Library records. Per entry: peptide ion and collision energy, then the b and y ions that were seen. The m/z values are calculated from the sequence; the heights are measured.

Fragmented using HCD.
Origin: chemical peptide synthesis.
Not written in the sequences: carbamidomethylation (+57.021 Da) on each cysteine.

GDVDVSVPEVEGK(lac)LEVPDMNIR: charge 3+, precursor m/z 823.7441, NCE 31
175.119 45 y1
272.124 14 b3
288.203 19 y2
373.187 49 y6 2+
387.151 83 b4
402.246 11 y3
533.286 52 y4
573.251 2 b6
648.313 4 y5
672.320 10 b7
672.353 3 y11 2+
745.366 100 y6
844.435 46 y7
899.456 37 y15 2+
968.973 11 b18 2+
973.477 55 y8
1086.561 31 y9
1286.677 15 y10
1343.699 14 y11

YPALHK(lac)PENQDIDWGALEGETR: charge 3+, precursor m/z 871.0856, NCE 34
175.119 100 y1
261.123 41 b2
276.167 28 y2
332.160 60 b3
445.245 27 b4
462.231 30 y4
582.303 32 b5
704.357 42 y6
775.394 22 y7
832.416 59 y8
1015.477 15 y17 2+
1018.495 47 y9
1084.006 16 y18 2+
1133.522 25 y10
1246.606 12 y11

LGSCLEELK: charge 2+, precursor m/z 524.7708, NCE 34
147.113 24 y1
171.113 29 b2
258.145 6 b3
260.197 26 y2
389.239 14 y3
396.202 4 y6 2+
418.175 4 b4
468.229 1 y8 2+
518.282 22 y4
631.366 35 y5
791.397 21 y6
878.429 40 y7
935.450 100 y8

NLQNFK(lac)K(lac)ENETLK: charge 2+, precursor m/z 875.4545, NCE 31
147.113 83 y1
228.134 44 b2
260.197 18 y2
356.193 57 b3
361.245 38 y3
367.190 3 y6 2+
490.287 13 y4
509.272 1 b7 2+
567.306 6 y8 2+
604.330 23 y5
617.304 18 b5
640.840 9 y9 2+
697.862 8 y10 2+
733.373 95 y6
817.420 7 b6
818.433 5 y12 2+
933.489 100 y7
1017.536 3 b7
1133.605 55 y8
1280.673 39 y9
1394.716 54 y10
1490.712 2 b11
1522.775 30 y11

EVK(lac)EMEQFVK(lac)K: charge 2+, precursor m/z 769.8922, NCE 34
147.113 62 y1
229.118 14 b2
347.229 100 y2
429.234 24 b3
446.297 22 y3
558.277 9 b4
593.366 24 y4
721.424 15 y5
850.467 23 y6
981.507 48 y7
1110.550 43 y8
1310.666 23 y9

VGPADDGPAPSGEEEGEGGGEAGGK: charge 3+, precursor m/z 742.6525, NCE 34
131.081 20 y3 2+
147.113 100 y1
157.097 30 b2
204.134 26 y2
254.150 77 b3
261.156 23 y3
325.187 18 b4
440.214 26 b5
612.262 25 b7
877.405 29 b10

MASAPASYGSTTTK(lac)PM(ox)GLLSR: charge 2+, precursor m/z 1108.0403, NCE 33
175.119 53 y1
203.085 34 b2
262.151 25 y2
290.117 29 b3
375.235 16 y3
458.207 14 b5
545.341 16 y5
789.429 100 y7
989.545 26 y8
1090.593 36 y9
1191.640 24 y10
1292.688 24 y11
1379.720 16 y12
1436.741 70 y13
1599.805 34 y14
1686.837 26 y15
1854.927 31 y17

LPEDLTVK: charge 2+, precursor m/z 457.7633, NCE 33
147.113 25 y1
211.144 6 b2
246.181 9 y2
347.229 11 y3
401.221 100 y7 2+
455.214 12 b4
460.313 10 y4
575.340 24 y5
704.383 49 y6
801.435 48 y7